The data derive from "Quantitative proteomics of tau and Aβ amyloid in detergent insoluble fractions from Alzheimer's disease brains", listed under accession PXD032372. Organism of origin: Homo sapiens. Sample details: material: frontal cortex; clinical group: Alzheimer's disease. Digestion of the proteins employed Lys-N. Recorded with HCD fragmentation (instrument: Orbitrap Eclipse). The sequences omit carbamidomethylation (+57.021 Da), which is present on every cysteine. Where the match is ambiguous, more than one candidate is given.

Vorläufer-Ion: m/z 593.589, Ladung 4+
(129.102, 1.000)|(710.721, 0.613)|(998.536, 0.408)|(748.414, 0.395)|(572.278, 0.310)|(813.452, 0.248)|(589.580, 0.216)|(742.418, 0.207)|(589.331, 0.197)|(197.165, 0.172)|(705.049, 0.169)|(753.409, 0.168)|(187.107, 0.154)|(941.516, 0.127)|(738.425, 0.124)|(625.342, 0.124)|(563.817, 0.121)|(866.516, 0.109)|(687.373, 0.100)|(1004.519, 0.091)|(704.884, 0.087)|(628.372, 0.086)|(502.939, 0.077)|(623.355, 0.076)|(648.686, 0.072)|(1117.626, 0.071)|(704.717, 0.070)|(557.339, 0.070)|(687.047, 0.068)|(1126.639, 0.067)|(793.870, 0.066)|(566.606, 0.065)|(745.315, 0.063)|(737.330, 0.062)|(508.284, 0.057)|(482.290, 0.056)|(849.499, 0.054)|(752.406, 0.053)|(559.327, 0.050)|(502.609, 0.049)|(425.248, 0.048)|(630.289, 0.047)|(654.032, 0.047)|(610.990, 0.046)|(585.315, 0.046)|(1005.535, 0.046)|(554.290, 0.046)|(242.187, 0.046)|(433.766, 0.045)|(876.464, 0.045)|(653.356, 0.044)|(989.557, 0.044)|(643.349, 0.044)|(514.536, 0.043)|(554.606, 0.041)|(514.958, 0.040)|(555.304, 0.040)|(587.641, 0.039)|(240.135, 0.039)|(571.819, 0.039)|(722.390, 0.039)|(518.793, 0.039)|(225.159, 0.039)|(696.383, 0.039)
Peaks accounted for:
- 187.107: y2
- 225.159: b2-NH3
- 240.135: int. AAP
- 242.187: b2
- 425.248: b9-NH3++
- 433.766: b9++
- 482.290: b10++
- 502.609: y15+++
- 502.939: y15+++ isotope
- 508.284: int. PPGQK
- 555.304: y11-NH3++
- 557.339: y5
- 559.327: b12++
- 563.817: y11++
- 589.331: precursor-NH3++++
- 589.580: precursor-NH3++++ isotope
- 623.355: b13++
- 628.372: y6
- 653.356: y20+++
- 687.047: y21+++
- 704.884: y14++
- 710.721: y22+++
- 742.418: y7
- 748.414: y23+++
- 753.409: y15++
- 813.452: y8
- 849.499: b9-NH3
- 866.516: b9
- 941.516: y9
- 998.536: y10
- 1126.639: y11
Peptide call: KIATPRGAAPPGQKGQANATRIPA
How sure: 0.99
Modified residues: none
Elemental formula: C102H175N35O30
Intensity explained: 55%
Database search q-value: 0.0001
Protein: Microtubule-associated protein tau (MAPT, P10636)
Protein positions: 467-490
Organism: Homo sapiens
Order taken from the database: P5-A9, P11-G12, T20-I22, P23-A24